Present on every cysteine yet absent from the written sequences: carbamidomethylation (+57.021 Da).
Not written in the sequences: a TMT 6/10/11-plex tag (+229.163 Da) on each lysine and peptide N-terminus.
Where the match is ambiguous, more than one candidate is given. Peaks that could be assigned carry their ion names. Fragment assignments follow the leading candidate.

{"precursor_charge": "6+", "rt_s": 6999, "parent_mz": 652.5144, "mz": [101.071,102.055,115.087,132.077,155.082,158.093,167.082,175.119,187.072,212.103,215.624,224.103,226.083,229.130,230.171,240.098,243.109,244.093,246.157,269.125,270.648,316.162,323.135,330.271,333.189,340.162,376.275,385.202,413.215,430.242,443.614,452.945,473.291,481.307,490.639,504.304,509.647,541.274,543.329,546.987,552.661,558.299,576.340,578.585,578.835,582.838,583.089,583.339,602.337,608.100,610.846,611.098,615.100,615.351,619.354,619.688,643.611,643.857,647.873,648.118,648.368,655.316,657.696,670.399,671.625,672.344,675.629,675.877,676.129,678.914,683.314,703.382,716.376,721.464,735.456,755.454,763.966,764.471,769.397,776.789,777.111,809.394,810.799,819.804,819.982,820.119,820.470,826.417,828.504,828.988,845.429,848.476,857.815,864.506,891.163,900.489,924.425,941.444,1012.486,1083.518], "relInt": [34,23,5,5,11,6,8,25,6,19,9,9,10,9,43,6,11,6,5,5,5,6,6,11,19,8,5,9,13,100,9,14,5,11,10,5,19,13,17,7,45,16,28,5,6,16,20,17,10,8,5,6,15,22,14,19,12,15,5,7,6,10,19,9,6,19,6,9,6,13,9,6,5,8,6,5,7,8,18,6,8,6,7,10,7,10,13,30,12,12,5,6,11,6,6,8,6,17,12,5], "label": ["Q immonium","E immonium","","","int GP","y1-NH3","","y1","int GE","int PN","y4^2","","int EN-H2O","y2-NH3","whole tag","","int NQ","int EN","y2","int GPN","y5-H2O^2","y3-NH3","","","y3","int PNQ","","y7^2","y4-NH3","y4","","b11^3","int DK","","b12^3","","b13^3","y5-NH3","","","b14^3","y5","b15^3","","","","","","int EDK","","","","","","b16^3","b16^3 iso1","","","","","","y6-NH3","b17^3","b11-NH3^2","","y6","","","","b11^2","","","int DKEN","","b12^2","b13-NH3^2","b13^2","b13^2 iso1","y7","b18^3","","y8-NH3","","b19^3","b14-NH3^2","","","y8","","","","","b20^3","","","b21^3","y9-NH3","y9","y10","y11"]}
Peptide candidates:
* RGPARPRPAPAIGEAEDKENQQAAN[+0.9840]GPNQPSAR	almost certain, 99%
Modified residues: deamidation on N25; Formula: C158[13C]8H271N53[15N]2O54; Calculated mass: 3909.0360 Da; Precursor mass error: +1.7 ppm; Intensity explained: 67%; Bond coverage: 22 of 32; Protein's organism: Mus musculus; Stretches of unproven order: R1-A11

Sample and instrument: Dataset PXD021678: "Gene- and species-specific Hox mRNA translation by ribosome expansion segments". Derived from Mus musculus. The sample: strain: C3H/10T1/2; material: cell lysate; extract: 4xS1m aptamer RNA pulldown, RNase A eluate. Proteins were cut into peptides with trypsin. Run on LTQ Orbitrap Elite, fragmented with HCD.